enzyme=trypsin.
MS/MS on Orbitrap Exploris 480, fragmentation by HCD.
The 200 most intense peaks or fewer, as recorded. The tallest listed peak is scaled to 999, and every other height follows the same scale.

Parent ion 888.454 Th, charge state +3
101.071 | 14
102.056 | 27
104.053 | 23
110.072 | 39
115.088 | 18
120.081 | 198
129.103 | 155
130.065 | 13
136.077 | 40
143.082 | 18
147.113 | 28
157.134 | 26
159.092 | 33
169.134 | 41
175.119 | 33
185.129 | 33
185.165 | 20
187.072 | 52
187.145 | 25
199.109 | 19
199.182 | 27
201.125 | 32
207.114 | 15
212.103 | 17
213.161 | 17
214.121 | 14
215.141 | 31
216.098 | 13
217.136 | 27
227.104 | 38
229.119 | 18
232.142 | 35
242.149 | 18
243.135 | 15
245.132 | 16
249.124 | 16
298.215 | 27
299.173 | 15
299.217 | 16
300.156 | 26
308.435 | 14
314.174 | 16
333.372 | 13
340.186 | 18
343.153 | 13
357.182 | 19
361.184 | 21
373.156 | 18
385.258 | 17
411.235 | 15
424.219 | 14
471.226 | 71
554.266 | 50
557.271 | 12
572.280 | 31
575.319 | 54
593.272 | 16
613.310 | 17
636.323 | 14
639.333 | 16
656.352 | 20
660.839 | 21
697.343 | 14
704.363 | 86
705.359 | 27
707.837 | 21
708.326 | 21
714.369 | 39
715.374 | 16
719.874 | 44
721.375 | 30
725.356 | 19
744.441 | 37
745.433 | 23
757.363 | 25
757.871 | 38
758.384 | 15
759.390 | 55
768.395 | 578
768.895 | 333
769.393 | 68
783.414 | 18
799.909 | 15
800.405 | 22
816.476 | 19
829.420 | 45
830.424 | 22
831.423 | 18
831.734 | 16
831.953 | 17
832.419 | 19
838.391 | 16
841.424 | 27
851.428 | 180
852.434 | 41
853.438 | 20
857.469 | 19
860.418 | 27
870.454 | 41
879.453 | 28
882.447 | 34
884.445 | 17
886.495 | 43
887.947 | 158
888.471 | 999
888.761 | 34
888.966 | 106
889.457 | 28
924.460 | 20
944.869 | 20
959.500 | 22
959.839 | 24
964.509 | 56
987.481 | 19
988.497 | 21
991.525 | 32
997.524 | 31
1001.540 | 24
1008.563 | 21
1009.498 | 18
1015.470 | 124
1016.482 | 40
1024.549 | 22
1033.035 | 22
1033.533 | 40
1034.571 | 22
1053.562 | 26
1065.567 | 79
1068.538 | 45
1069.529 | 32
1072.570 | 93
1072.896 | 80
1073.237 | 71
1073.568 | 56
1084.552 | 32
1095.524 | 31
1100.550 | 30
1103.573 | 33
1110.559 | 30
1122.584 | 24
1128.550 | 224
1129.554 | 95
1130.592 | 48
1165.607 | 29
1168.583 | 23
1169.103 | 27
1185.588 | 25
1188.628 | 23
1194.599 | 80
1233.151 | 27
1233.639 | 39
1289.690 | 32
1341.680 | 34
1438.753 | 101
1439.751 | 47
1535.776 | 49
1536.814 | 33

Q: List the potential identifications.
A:
#1 KWWAAADGELPPFETLFETLEGR	confident

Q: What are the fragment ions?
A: 102.06: imm(E); 115.09: internal AA-CO; 120.08: imm(F); 143.08: internal AA; 159.09: imm(W); 175.12: y1+; 187.07: internal AD; 187.15: internal TL-CO; 214.12: internal AAA; 215.14: internal TL; 232.14: y2+; 243.14: internal EL; 300.16: internal GEL; 340.19: internal ELP; 361.18: y3+; 471.23: internal PPFE; 575.32: y5+; 613.31: b11++; 697.34: b6-NH3+; 704.36: y6+; 714.37: b6+; 715.37: b6+ M+1; 719.87: y12++; 759.39: y13-H2O++; 768.40: y13++; 768.90: y13++ M+1; 769.39: y13++ M+2; 851.43: y7+; 852.43: y7+ M+1; 853.44: y7+ M+2; 882.45: p-H2O+++; 964.51: y8+; 1015.47: b9+; 1016.48: b9+ M+1; 1065.57: y9+; 1095.52: b19++; 1100.55: a10+; 1110.56: b10-H2O+; 1128.55: b10+; 1129.55: b10+ M+1; 1194.60: y10+; 1341.68: y11+; 1438.75: y12+; 1439.75: y12+ M+1; 1535.78: y13+